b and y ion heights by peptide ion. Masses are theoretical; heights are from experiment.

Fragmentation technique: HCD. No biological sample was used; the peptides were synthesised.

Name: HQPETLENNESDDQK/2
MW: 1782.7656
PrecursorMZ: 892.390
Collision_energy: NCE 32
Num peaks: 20
147.11 3 y1
266.12 100 b2
275.17 10 y2
390.20 5 y3
492.22 2 b4
505.23 3 y4
592.26 7 y5
593.27 2 b5
706.35 4 b6
721.30 4 y6
759.83 2 y13(2+)
835.34 7 y7
949.39 13 y8
1063.48 2 b9
1078.43 9 y9
1191.51 5 y10
1192.52 3 b10
1292.56 6 y11
1509.61 5 b13
1518.66 71 y13

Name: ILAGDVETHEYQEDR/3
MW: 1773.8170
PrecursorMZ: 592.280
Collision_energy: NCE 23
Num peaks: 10
227.18 17 b2
298.21 2 b3
603.75 1 y9(2+)
653.29 3 y10(2+)
710.31 1 y5
710.80 2 y11(2+)
739.31 13 y12(2+)
774.83 100 y13(2+)
831.37 18 y14(2+)
839.35 1 y6

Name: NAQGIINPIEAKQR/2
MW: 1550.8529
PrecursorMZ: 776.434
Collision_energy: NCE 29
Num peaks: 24
175.12 9 y1
186.09 16 b2
303.18 10 y2
314.15 32 b3
371.17 39 b4
421.25 3 y7(2+)
431.27 7 y3
478.27 6 y8(2+)
484.25 28 b5
502.31 17 y4
534.81 5 y9(2+)
591.35 2 y10(2+)
597.34 10 b6
619.86 12 y11(2+)
631.35 13 y5
683.89 26 y12(2+)
711.38 7 b7
719.41 12 y13(2+)
841.49 90 y7
955.53 98 y8
1068.62 100 y9
1181.70 12 y10
1238.72 64 y11
1366.78 8 y12

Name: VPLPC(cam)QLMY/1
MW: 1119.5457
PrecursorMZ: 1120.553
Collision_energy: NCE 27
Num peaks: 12
197.13 2 b2
310.21 1 b3
407.27 3 b4
554.26 7 y4
567.30 6 b5
695.35 17 b6
714.29 1 y5
808.44 40 b7
811.35 100 y6
924.43 12 y7
939.48 39 b8
1021.48 16 y8

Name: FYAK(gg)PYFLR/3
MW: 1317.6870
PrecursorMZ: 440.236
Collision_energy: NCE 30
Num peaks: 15
175.12 12 y1
288.20 11 y2
311.14 17 b2
312.66 4 b4(2+)
348.20 11 y5(2+)
382.18 3 b3
435.27 32 y3
469.27 4 y6(2+)
504.78 1 y7(2+)
586.32 2 y8(2+)
598.33 24 y4
624.31 3 b4
695.39 100 y5
937.53 2 y6
1008.56 1 y7

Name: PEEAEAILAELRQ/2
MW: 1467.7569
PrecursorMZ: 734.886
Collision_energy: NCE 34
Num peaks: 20
147.08 3 y1
227.10 100 b2
303.18 9 y2
356.15 85 b3
416.26 39 y3
427.18 44 b4
545.30 19 y4
556.22 25 b5
616.34 51 y5
627.26 36 b6
661.85 3 b12(2+)
729.43 87 y6
740.35 10 b7
842.51 55 y7
853.43 2 b8
913.55 72 y8
1042.59 48 y9
1113.63 42 y10
1242.67 54 y11
1371.71 24 y12

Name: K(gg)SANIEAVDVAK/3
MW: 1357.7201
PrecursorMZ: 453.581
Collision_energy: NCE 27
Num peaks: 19
147.11 9 y1
218.15 13 y2
266.16 3 y5(2+)
301.68 2 y6(2+)
314.67 1 b5(2+)
317.22 11 y3
330.18 4 b2
379.20 2 b6(2+)
401.21 7 b3
422.74 1 y8(2+)
432.25 28 y4
515.26 70 b4
531.31 28 y5
602.35 100 y6
628.34 58 b5
731.39 37 y7
757.38 9 b6
828.42 4 b7
844.48 3 y8

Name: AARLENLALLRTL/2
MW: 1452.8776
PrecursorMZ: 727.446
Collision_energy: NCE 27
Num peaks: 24
132.10 4 y1
143.08 6 b2
233.15 17 y2
299.18 32 b3
384.72 2 b7(2+)
389.25 17 y3
412.27 4 b4
420.24 9 b8(2+)
476.78 11 b9(2+)
502.33 13 y4
533.32 4 b10(2+)
541.31 43 b5
611.37 100 b11(2+)
615.42 13 y5
655.35 6 b6
656.41 9 y11(2+)
661.90 34 b12(2+)
686.46 23 y6
768.44 9 b7
799.54 9 y7
839.47 19 b8
913.58 38 y8
952.56 23 b9
1155.71 26 y10

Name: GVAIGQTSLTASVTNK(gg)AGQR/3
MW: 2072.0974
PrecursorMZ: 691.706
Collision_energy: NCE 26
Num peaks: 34
157.10 21 b2
175.12 4 y1
228.13 60 b3
303.18 2 y2
341.22 10 b4
360.20 9 y3
394.21 2 y6(2+)
398.24 2 b5
431.24 11 y4
444.74 4 y7(2+)
494.27 1 y8(2+)
526.30 2 b6
537.79 3 y9(2+)
573.30 2 y10(2+)
623.83 8 y11(2+)
627.35 1 b7
673.37 6 y5
680.37 5 y12(2+)
723.89 14 y13(2+)
774.41 25 y14(2+)
787.42 10 y6
838.44 13 y15(2+)
866.95 100 y16(2+)
888.46 28 y7
923.49 22 y17(2+)
950.00 2 b19(2+)
959.01 21 y18(2+)
987.53 9 y8
1074.57 18 y9
1145.60 15 y10
1246.65 16 y11
1359.73 2 y12
1446.77 3 y13
1547.81 1 y14

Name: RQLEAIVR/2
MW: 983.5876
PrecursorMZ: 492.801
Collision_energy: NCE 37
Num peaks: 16
175.12 100 y1
264.15 5 b4(2+)
274.19 7 y2
285.17 4 b2
299.67 3 b5(2+)
387.27 3 y3
398.25 3 b3
405.75 3 b7(2+)
458.31 29 y4
527.29 32 b4
587.35 19 y5
598.33 66 b5
700.44 37 y6
711.41 64 b6
810.48 29 b7
828.49 38 y7

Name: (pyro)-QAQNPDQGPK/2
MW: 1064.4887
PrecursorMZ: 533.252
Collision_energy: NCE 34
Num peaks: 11
147.11 2 y1
183.08 15 b2
244.17 5 y2
301.19 14 y3
311.14 39 b3
321.17 11 y6(2+)
425.18 6 b4
429.25 20 y4
544.27 9 y5
641.33 100 y6
755.37 22 y7

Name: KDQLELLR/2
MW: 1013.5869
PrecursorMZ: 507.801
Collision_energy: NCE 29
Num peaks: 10
175.12 16 y1
244.13 10 b2
288.20 4 y2
401.29 14 y3
530.33 22 y4
614.31 3 b5
643.41 26 y5
771.47 43 y6
840.48 10 b7
886.50 100 y7

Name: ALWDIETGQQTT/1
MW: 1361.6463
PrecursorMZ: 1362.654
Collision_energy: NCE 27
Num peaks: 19
185.13 8 b2
221.11 3 y2
349.17 17 y3
371.21 10 b3
477.23 12 y4
486.23 100 b4
534.25 9 y5
599.32 78 b5
635.30 86 y6
728.36 91 b6
764.34 55 y7
829.41 90 b7
877.43 16 y8
886.43 38 b8
992.45 6 y9
1014.49 85 b9
1142.55 74 b10
1178.53 16 y10
1243.60 36 b11

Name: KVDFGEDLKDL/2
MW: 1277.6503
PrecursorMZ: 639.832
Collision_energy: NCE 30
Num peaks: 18
132.10 6 y1
228.17 15 b2
247.13 31 y2
343.20 31 b3
375.22 40 y3
488.31 25 y4
490.27 8 b4
516.77 4 b9(2+)
574.29 100 b10(2+)
603.33 10 y5
676.33 12 b6
789.40 15 y7
791.36 58 b7
904.44 65 b8
936.47 15 y8
1032.54 15 b9
1051.49 42 y9
1150.56 19 y10